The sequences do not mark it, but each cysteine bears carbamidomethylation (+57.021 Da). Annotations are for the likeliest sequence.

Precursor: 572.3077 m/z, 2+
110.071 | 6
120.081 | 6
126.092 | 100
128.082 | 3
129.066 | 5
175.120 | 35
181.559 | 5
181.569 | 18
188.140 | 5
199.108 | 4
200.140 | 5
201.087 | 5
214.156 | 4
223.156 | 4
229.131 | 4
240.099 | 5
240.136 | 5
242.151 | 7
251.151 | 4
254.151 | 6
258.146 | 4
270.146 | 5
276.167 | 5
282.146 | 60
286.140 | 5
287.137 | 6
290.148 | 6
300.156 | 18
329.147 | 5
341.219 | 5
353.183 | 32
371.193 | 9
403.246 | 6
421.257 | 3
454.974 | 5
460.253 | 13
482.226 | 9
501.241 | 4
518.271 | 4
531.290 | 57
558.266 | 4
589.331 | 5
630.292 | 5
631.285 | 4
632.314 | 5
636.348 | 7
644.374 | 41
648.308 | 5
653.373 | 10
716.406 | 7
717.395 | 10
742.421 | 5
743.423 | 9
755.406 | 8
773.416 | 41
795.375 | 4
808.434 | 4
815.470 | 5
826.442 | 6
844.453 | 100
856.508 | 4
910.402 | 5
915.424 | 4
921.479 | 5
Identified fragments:
ion	m/z
y1	175.120
y2	290.148
y3	460.253
y4	531.290
y5	644.374
y6	773.416
y7	844.453
b2	300.156
b3	371.193
y6-H2O	755.406
y7-H2O	826.442
b2-H2O	282.146
b3-H2O	353.183
b4-H2O	482.226
internal AE	201.087
internal K(ac)A-CO	214.156
internal K(ac)A	242.151
internal K(ac)D-CO	258.146
internal K(ac)D	286.140
immonium K(ac)-NH3	126.092
Proposed peptides: {"EK(ac)AEIAK(ac)DR": "90%"}
Theoretical neutral mass: 1142.5932 Da; Precursor error: +6.7 ppm; Backbone bonds with an ion: 7 of 8; Protein's organism: Saccharomyces cerevisiae; Measured neutral mass: 1142.601 Da

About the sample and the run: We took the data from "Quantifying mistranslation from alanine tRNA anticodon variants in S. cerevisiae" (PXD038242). The material is from Saccharomyces cerevisiae. The proteins had been digested by trypsin. Mass spectrometer Orbitrap Eclipse, fragmentation HCD.